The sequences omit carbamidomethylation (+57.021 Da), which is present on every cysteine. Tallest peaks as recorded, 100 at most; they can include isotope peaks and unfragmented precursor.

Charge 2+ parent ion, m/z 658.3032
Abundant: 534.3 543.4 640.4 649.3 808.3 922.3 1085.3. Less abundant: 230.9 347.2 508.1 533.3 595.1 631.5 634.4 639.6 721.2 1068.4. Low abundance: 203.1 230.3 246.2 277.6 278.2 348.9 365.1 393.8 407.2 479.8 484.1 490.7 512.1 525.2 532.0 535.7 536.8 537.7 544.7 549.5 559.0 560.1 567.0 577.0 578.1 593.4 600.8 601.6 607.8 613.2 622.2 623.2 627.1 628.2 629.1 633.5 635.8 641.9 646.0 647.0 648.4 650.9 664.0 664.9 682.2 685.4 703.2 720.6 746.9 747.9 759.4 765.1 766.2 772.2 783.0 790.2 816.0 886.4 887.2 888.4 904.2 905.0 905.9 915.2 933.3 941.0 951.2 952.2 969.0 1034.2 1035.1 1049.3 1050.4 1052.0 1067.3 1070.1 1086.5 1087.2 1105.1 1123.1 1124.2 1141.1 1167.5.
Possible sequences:
#1 TEYNSSTWTAR (prob. 0.99)
Modifications: none | Backbone bonds with an ion: 8 of 10 | Protein match: LysM domain-containing protein (C8U37_1259, A0A2T5IAV2) | Protein's organism: Trichococcus patagoniensis | Measured neutral mass: 1314.592 Da | Specificity: one end was not made by the enzyme
Fragment annotation:
a2+ 203.1
b2+ 230.9
y2+ 246.2
y3+ 347.2
b3+ 393.8
b4+ 508.1
y4+ 533.3
y9-H2O++ 534.3
y9++ 543.4
b5-H2O+ 577.0
b5+ 595.1
y5+ 634.4
precursor-H2O++ 649.3
b6-H2O+ 664.0
b6+ 682.2
y6-H2O+ 703.2
y6+ 721.2
b7-H2O+ 765.1
b7+ 783.0
y7-H2O+ 790.2
y7+ 808.3
y8-H2O+ 904.2
y8+ 922.3
b8-H2O+ 951.2
b8+ 969.0
y9-H2O+ 1067.3
y9-NH3+ 1068.4
y9+ 1085.3
y9+ M+1 1086.5

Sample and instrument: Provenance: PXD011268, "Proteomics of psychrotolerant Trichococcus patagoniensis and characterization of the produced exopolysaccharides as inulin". Organism: Trichococcus patagoniensis. The sample: strain: DSM 18806T; material: cells; treatment: growth at 0 °C; extract: French press lysate, in-gel tryptic digest; fraction: gel slice c. Protease for the digest: trypsin. How were the spectra acquired? On LTQ Orbitrap, using CID. Fragment masses are of low resolution, good to about 0.5 m/z.